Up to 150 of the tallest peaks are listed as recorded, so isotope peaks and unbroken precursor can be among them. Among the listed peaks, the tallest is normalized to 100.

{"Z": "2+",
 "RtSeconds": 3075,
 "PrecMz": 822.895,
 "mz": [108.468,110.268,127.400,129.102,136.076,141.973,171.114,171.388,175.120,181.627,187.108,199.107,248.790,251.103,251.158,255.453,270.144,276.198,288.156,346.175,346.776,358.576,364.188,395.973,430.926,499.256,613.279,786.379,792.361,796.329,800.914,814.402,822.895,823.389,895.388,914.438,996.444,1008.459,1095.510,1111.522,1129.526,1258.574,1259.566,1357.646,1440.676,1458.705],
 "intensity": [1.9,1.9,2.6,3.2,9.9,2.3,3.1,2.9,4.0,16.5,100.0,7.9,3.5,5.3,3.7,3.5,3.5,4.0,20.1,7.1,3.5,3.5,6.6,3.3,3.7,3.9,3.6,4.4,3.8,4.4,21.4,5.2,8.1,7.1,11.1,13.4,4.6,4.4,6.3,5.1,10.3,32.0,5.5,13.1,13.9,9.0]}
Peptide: YSIVADHQSQEVTPA
Match confidence: 99%
Molecular formula: C71H109N19O26
Monoisotopic mass: 1643.7791 Da
Backbone bonds with an ion: 8 of 14
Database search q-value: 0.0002
Termini: one end was not made by the enzyme
Order not fixed by the main ion series: Y1-S2, V4-H7, S9-Q10, P14-A15
Peak annotations:
187.11: y2
288.16: y3
251.10: b2
364.19: b3
786.38: b7
914.44: b8
1129.53: b10
1258.57: b11
1357.65: b12
1458.71: b13
270.14: y3-18
346.18: b3-18
1440.68: b13-18
822.90: precursor(2+)
171.11: VA internal
199.11: TP internal
136.08: immonium Y

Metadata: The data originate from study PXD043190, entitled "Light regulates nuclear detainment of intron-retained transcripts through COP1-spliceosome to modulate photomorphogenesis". The sample originates from Arabidopsis thaliana. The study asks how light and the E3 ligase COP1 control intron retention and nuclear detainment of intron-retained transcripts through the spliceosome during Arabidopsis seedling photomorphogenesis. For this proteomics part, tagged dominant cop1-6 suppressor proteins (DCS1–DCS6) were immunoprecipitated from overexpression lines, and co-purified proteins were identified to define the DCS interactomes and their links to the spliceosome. Sample conditions: genotype: DCS2 overexpression (YFP tag); treatment: immunoprecipitation bait DCS2 (YFP tag). The sample was digested using trypsin. The spectra come from Orbitrap Fusion, and fragmentation was by HCD.